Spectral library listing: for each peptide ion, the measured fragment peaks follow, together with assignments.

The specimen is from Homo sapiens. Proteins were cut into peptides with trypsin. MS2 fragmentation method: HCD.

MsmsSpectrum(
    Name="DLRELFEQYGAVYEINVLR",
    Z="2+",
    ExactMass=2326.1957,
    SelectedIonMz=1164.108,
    peaks=[(101.071, 0.023, "imm. Q"), (110.072, 0.051), (115.087, 0.020), (120.081, 0.162, "imm. F"), (129.102, 0.024), (136.076, 0.106, "imm. Y"), (137.117, 0.017), (155.127, 0.020), (158.093, 0.017, "y1-NH3"), (169.097, 0.015), (169.134, 0.018), (175.119, 0.276, "y1"), (183.149, 0.016), (185.093, 0.018), (185.127, 0.015), (197.129, 0.021), (199.072, 0.015), (201.123, 0.041, "a2"), (204.088, 0.015), (212.149, 0.019), (213.087, 0.015), (213.160, 0.015, "internal-VL"), (228.134, 0.021, "internal-IN"), (229.118, 0.022, "b2"), (249.124, 0.017), (253.166, 0.015), (258.109, 0.022, "internal-EQ"), (263.139, 0.018, "internal-VY"), (269.125, 0.020), (270.108, 0.024), (271.177, 0.057, "y2-NH3"), (288.204, 0.041, "y2"), (293.113, 0.041, "internal-YE"), (303.279, 0.048), (327.202, 0.018, "internal-INV"), (341.145, 0.016), (368.192, 0.065, "b3-NH3"), (382.210, 0.023), (385.220, 0.054, "b3"), (389.182, 0.025), (391.124, 0.019), (392.182, 0.015, "internal-VYE"), (484.288, 0.041, "y4-NH3"), (486.268, 0.017, "a4"), (497.236, 0.125, "b4-NH3"), (501.315, 0.051, "y4"), (514.263, 0.051, "b4"), (520.241, 0.047, "internal-YEIN"), (530.261, 0.015), (610.320, 0.047, "b5-NH3"), (614.399, 0.196, "y5"), (626.306, 0.052, "b10++"), (627.346, 0.042, "b5"), (711.357, 0.016, "b12++"), (743.443, 0.019, "y6"), (756.389, 0.055), (772.358, 0.015), (774.414, 0.049, "b6"), (825.933, 0.014), (886.432, 0.019, "b7-NH3"), (903.458, 0.139, "b7"), (906.502, 0.065, "y7"), (1005.566, 0.049, "y8"), (1031.515, 0.081, "b8"), (1041.534, 0.018, "y17-NH3++"), (1042.049, 0.017), (1050.047, 0.045, "y17++"), (1053.517, 0.015), (1076.609, 0.041, "y9"), (1098.083, 0.041, "y18-NH3++"), (1106.593, 1.000, "y18++"), (1117.528, 0.015), (1133.628, 0.129, "y10"), (1134.097, 0.021), (1143.084, 0.023), (1143.586, 0.042), (1155.111, 0.073, "prec-H2O++"), (1155.598, 0.191, "prec-NH3++"), (1156.094, 0.299, "prec-NH3++ iso1"), (1194.569, 0.017, "b9"), (1247.578, 0.014), (1276.625, 0.022), (1296.700, 0.090, "y11"), (1322.634, 0.049, "b11"), (1344.637, 0.020), (1346.652, 0.033), (1393.715, 0.017, "a12"), (1407.721, 0.047, "y12-NH3"), (1421.702, 0.100, "b12"), (1424.748, 0.136, "y12"), (1425.757, 0.141, "y12 iso1"), (1544.791, 0.017), (1553.794, 0.071, "y13"), (1585.767, 0.017), (1686.811, 0.015), (1700.861, 0.073, "y14"), (1713.816, 0.085, "b14"), (1813.942, 0.041, "y15"), (1942.987, 0.018, "y16"), (2154.120, 0.018)]
)
Posterior probability: 0.99

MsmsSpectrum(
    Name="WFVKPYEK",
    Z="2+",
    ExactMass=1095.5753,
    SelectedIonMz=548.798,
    peaks=[(110.073, 0.060), (120.082, 0.390, "imm. F"), (129.103, 0.939, "y1-H2O"), (129.112, 0.053), (130.066, 0.074), (130.088, 0.274, "y1-NH3"), (132.082, 0.088), (136.077, 0.241, "imm. Y"), (147.114, 0.211, "y1"), (151.916, 0.028), (157.725, 0.031), (158.061, 0.086), (158.093, 0.038), (159.093, 0.621, "imm. W"), (159.103, 0.044), (170.062, 0.107), (175.120, 0.330), (185.130, 0.070), (187.146, 0.035), (199.182, 0.078), (201.125, 0.074), (212.104, 0.065), (219.150, 0.045), (221.130, 0.853), (233.165, 0.050), (234.129, 0.104), (242.188, 0.070), (249.125, 0.267), (258.147, 0.082, "y2-H2O"), (261.140, 0.049), (271.180, 0.035), (275.145, 0.173), (276.157, 0.094, "y2"), (277.133, 0.091), (288.205, 0.058), (289.134, 0.330), (292.131, 0.065), (292.394, 0.043), (296.086, 0.038), (306.162, 0.533, "a2"), (313.027, 0.064), (317.129, 0.061), (333.195, 0.172), (334.156, 0.317, "b2"), (382.222, 0.045, "y6++"), (390.168, 0.177, "internal-PYE"), (408.177, 0.043), (439.226, 0.070, "y3"), (454.880, 0.043), (456.258, 0.055), (459.268, 0.067), (481.578, 0.045), (514.312, 0.048), (516.301, 0.069), (518.267, 0.095, "y4-H2O"), (526.286, 0.075), (536.275, 1.000, "y4"), (540.285, 0.319, "prec-NH3++"), (546.256, 0.057), (605.323, 0.071), (617.321, 0.057), (640.341, 0.057), (664.371, 0.271, "y5"), (671.351, 0.564), (673.351, 0.056), (676.368, 0.285), (708.006, 0.084), (716.393, 0.087), (740.333, 0.070), (763.438, 0.618, "y6"), (775.431, 0.057), (777.411, 0.391), (792.599, 0.062), (847.373, 0.073), (848.460, 0.508), (884.130, 0.051), (910.506, 0.341, "y7"), (981.515, 0.078), (1024.039, 0.066), (1050.523, 0.058)]
)
Posterior probability: 0.99

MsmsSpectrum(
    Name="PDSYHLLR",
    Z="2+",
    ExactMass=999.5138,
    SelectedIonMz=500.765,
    peaks=[(110.071, 0.163, "imm. H"), (112.087, 0.038, "imm. R-NH3"), (115.086, 0.025), (116.071, 0.025), (120.081, 0.100), (128.107, 0.022), (129.103, 0.221), (130.087, 0.075), (136.076, 0.119, "imm. Y"), (141.103, 0.033), (143.118, 0.020), (147.113, 0.125), (157.109, 0.024, "y1-H2O"), (158.093, 0.073, "y1-NH3"), (162.103, 0.024), (167.082, 0.020), (167.118, 0.020), (169.134, 0.030), (173.129, 0.022), (175.119, 0.490, "y1"), (183.149, 0.037), (185.092, 0.288, "a2"), (185.129, 0.026), (187.108, 0.025), (197.129, 0.027), (198.124, 0.027), (199.181, 0.053, "internal-LL-CO"), (201.124, 0.035), (204.135, 0.031), (213.087, 0.341, "b2"), (213.124, 0.022), (215.140, 0.021), (223.108, 0.091), (223.156, 0.047, "internal-HL-CO"), (226.156, 0.020), (227.176, 0.041, "internal-LL"), (240.135, 0.025), (244.166, 0.081), (251.151, 0.094, "internal-HL"), (256.166, 0.039), (257.161, 0.045), (258.145, 0.060), (260.198, 0.036), (269.677, 0.213, "y4++"), (271.177, 0.063, "y2-NH3"), (272.173, 0.027), (275.172, 0.036), (282.109, 0.075, "b3-H2O"), (288.204, 0.197, "y2"), (300.120, 0.237, "b3"), (300.167, 0.031), (301.130, 0.053, "internal-YH"), (311.209, 0.021), (351.209, 0.081, "y5++"), (364.234, 0.029, "internal-HLL"), (370.151, 0.032, "internal-SYH-H2O"), (371.125, 0.022), (384.262, 0.029, "y3-NH3"), (385.719, 0.036, "y6-H2O++"), (388.161, 0.081, "internal-SYH"), (394.725, 0.112, "y6++"), (400.219, 0.079), (401.288, 0.353, "y3"), (414.215, 0.024, "internal-YHL"), (417.176, 0.061), (427.113, 0.020), (435.187, 0.044, "a4"), (443.233, 0.026, "y7-H2O++"), (444.282, 0.021), (452.238, 0.167, "y7++"), (463.183, 0.024, "b4"), (475.195, 0.025), (491.759, 0.044, "prec-H2O++"), (503.189, 0.093, "internal-DSYH"), (521.320, 0.060, "y4-NH3"), (538.347, 0.594, "y4"), (554.237, 0.020), (572.247, 0.061, "a5"), (572.355, 0.030), (588.279, 0.023), (588.347, 0.022), (596.281, 0.042), (600.243, 0.054, "b5"), (614.330, 0.032), (616.272, 0.108), (626.362, 0.027), (695.375, 0.023), (701.411, 0.225, "y5"), (713.326, 0.026, "b6"), (729.358, 0.049), (729.408, 0.046), (757.404, 0.027), (770.430, 0.024, "y6-H2O"), (771.412, 0.034, "y6-NH3"), (788.442, 0.706, "y6"), (806.417, 0.059), (885.457, 0.085, "y7-H2O"), (886.446, 0.067, "y7-NH3"), (903.470, 1.000, "y7"), (913.454, 0.046)]
)
Posterior probability: 0.99